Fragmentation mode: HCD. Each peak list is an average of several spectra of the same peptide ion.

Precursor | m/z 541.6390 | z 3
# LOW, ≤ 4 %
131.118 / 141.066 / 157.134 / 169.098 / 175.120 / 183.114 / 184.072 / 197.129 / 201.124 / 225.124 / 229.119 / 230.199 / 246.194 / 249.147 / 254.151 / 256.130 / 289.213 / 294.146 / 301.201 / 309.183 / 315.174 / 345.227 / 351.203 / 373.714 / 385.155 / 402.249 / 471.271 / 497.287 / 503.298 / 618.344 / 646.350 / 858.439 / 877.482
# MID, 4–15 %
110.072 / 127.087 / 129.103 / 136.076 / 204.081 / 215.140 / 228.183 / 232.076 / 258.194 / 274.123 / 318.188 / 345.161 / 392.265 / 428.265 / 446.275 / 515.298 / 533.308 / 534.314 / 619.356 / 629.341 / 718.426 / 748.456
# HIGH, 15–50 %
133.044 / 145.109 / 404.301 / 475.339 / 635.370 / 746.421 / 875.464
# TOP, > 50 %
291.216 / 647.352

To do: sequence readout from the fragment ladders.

The neutral mass of the precursor (m/z 541.6390, 3+) is 1621.895 Da.

Stepping through the y ions from the C-terminus, beginning from water plus a proton (19.018):
y1 291.216: +272.198 = K(+144.10)
y2 404.301: +113.085 = L/I
y3 475.339: +71.038 = A
y? 635.370: +160.031 = maybe C + G; order not shown
y? 748.456: +113.086 = L/I
How far from the last y ion to MH+? 874.45 = a gap that this step does not resolve

We read the b series from the N-terminus, starting from a proton (1.007):
b1 258.194: +257.187 = L/I with the terminal +144.10
b2 345.227: +87.033 = S
b3 446.275: +101.048 = T
b4 533.308: +87.033 = S
b5 647.352: +114.044 = N
b6 746.421: +99.069 = V
b7 875.464: +129.043 = E

Partial sequence: [iTRAQ4plex]-LSTSNVEL[gap 160.031]ALK[iTRAQ4plex]. Read L as L or I.

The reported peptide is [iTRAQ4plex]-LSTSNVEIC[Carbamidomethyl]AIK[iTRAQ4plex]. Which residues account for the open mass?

C[Carbamidomethyl] weighs 160.031, for the gap of 160.031.
The whole peptide comes to 1621.895 Da, against 1621.895 measured.

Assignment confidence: 99%
What each peak is: 133.04 (immonium C(cam)), 145.11 (cleaved tag), 201.12 (int VE-CO), 204.08 (int C[Carbamidomethyl]A-CO), 229.12 (int VE), 230.20 (a1), 232.08 (int C[Carbamidomethyl]A), 258.19 (b1), 274.12 (int IC[Carbamidomethyl]), 291.22 (y1), 318.19 (y4++), 345.16 (int IC[Carbamidomethyl]A), 345.23 (b2), 404.30 (y2), 428.27 (b3-H2O), 446.28 (b3), 475.34 (y3), 515.30 (b4-H2O), 533.31 (b4), 618.34 (y4-NH3), 619.36 (a5), 629.34 (b5-H2O), 635.37 (y4), 647.35 (b5), 718.43 (a6), 746.42 (b6), 748.46 (y5), 858.44 (b7-NH3), 875.46 (b7)